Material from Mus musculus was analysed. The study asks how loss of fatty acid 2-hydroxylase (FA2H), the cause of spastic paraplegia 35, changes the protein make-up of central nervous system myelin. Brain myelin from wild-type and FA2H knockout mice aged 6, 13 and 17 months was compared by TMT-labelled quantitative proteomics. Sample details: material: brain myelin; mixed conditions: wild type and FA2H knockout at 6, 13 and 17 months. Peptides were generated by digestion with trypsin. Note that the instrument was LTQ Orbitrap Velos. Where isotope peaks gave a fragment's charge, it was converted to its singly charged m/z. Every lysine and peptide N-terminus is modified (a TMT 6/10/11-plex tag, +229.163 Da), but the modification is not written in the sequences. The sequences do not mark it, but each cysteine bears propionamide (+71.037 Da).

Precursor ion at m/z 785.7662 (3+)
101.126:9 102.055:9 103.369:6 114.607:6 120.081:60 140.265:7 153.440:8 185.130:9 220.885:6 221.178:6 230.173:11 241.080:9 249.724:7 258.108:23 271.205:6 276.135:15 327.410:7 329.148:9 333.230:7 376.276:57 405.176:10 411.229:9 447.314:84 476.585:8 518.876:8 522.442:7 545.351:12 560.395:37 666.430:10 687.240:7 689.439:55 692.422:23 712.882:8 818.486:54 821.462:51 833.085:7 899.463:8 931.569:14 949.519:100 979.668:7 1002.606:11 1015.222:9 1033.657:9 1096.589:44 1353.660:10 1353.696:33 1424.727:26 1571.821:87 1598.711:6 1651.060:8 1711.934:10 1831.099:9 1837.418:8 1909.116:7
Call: TITFEQFQEALEELAK
Confidence: 99%
Modifications: only the fixed ones | Precursor error: -0.3 ppm | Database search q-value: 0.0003 | From protein: Tubulin polymerization-promoting protein (Tppp, Q7TQD2) | Organism: Mus musculus | Observed mass: 2354.277 Da | Order not shown by the fragments: T1-T3, Q8-E9
Matched peaks: 376.276 y1, 447.314 y2, 560.395 y3, 689.439 y4, 818.486 y5, 931.569 y6, 1002.606 y7, 545.351 b3, 692.422 b4, 821.462 b5, 949.519 b6, 1096.589 b7, 1353.696 b9, 1424.727 b10, 185.130 int. AL, 258.108 int. EQ, 276.135 int. QF, 329.148 int. QEA, 405.176 int. FEQ, 102.055 immonium E, 120.081 immonium F, 230.173 intact tag